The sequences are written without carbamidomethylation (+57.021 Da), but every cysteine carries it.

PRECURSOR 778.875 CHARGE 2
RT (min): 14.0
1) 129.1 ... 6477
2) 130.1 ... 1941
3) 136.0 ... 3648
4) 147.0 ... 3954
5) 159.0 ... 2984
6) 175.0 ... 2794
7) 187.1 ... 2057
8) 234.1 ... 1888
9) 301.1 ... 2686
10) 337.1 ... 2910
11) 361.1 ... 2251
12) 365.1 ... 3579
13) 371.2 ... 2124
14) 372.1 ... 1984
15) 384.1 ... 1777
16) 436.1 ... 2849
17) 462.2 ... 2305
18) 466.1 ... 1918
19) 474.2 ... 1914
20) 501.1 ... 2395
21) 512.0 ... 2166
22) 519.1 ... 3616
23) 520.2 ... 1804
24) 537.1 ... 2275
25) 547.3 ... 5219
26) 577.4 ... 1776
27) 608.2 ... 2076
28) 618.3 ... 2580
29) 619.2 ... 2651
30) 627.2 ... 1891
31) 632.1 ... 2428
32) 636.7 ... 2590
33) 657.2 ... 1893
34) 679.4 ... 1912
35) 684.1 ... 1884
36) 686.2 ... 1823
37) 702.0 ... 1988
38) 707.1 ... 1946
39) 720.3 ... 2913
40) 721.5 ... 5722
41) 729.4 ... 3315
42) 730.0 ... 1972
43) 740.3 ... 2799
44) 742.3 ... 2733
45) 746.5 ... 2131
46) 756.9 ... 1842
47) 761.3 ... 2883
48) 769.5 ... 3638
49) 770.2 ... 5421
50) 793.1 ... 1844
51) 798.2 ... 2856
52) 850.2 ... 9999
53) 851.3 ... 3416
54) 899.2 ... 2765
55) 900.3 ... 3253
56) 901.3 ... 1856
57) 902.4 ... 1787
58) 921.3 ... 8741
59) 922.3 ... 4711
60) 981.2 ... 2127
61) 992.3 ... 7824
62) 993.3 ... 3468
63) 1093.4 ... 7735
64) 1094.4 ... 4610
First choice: VSGGYTAAGSEDTTIK
Confidence: 0.99
Molecular formula: C65H105N17O27 | Explained intensity: 52% | Cleavages seen: 12 of 15 | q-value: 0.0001 | Observed mass: 1555.735 Da | Order not fixed by the main ion series: S10-D12, T14-I15
Explained peaks:
1) 129.1 ... 6477 = y1-H2O
2) 130.1 ... 1941 = unassigned
3) 136.0 ... 3648 = Imm-Y
4) 147.0 ... 3954 = y1
5) 159.0 ... 2984 = a2
6) 175.0 ... 2794 = unassigned
7) 187.1 ... 2057 = b2
8) 234.1 ... 1888 = unassigned
9) 301.1 ... 2686 = b4
10) 337.1 ... 2910 = unassigned
11) 361.1 ... 2251 = y3
12) 365.1 ... 3579 = unassigned
13) 371.2 ... 2124 = unassigned
14) 372.1 ... 1984 = unassigned
15) 384.1 ... 1777 = unassigned
16) 436.1 ... 2849 = a5
17) 462.2 ... 2305 = y4
18) 466.1 ... 1918 = unassigned
19) 474.2 ... 1914 = unassigned
20) 501.1 ... 2395 = unassigned
21) 512.0 ... 2166 = unassigned
22) 519.1 ... 3616 = unassigned
23) 520.2 ... 1804 = unassigned
24) 537.1 ... 2275 = a6
25) 547.3 ... 5219 = y11 2+
26) 577.4 ... 1776 = unassigned
27) 608.2 ... 2076 = a7
28) 618.3 ... 2580 = b7-H2O
29) 619.2 ... 2651 = unassigned
30) 627.2 ... 1891 = unassigned
31) 632.1 ... 2428 = unassigned
32) 636.7 ... 2590 = unassigned
33) 657.2 ... 1893 = y13 2+
34) 679.4 ... 1912 = unassigned
35) 684.1 ... 1884 = unassigned
36) 686.2 ... 1823 = unassigned
37) 702.0 ... 1988 = unassigned
38) 707.1 ... 1946 = b8
39) 720.3 ... 2913 = unassigned
40) 721.5 ... 5722 = unassigned
41) 729.4 ... 3315 = y15 2+
42) 730.0 ... 1972 = unassigned
43) 740.3 ... 2799 = unassigned
44) 742.3 ... 2733 = unassigned
45) 746.5 ... 2131 = unassigned
46) 756.9 ... 1842 = unassigned
47) 761.3 ... 2883 = unassigned
48) 769.5 ... 3638 = unassigned
49) 770.2 ... 5421 = p-H2O 2+
50) 793.1 ... 1844 = y7
51) 798.2 ... 2856 = unassigned
52) 850.2 ... 9999 = y8
53) 851.3 ... 3416 = unassigned
54) 899.2 ... 2765 = unassigned
55) 900.3 ... 3253 = unassigned
56) 901.3 ... 1856 = unassigned
57) 902.4 ... 1787 = unassigned
58) 921.3 ... 8741 = y9
59) 922.3 ... 4711 = y9 isotope
60) 981.2 ... 2127 = unassigned
61) 992.3 ... 7824 = y10
62) 993.3 ... 3468 = y10 isotope
63) 1093.4 ... 7735 = y11
64) 1094.4 ... 4610 = y11 isotope

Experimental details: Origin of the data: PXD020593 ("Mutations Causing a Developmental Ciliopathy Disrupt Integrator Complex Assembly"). Species listed for the study: Drosophila melanogaster and Homo sapiens. Nuclear extracts, anti-FLAG agarose immunoprecipitation, S-Trap digestion with trypsin; nanoLC-MS/MS on C18 PepMap column, Orbitrap Fusion, positive mode top-speed DDA with ion-trap CID MS/MS, label free. Sample details: strain: S2. Enzymatic digestion was performed using trypsin. MS/MS acquired on Orbitrap Fusion. Expect fragment mass errors of up to 0.5 m/z.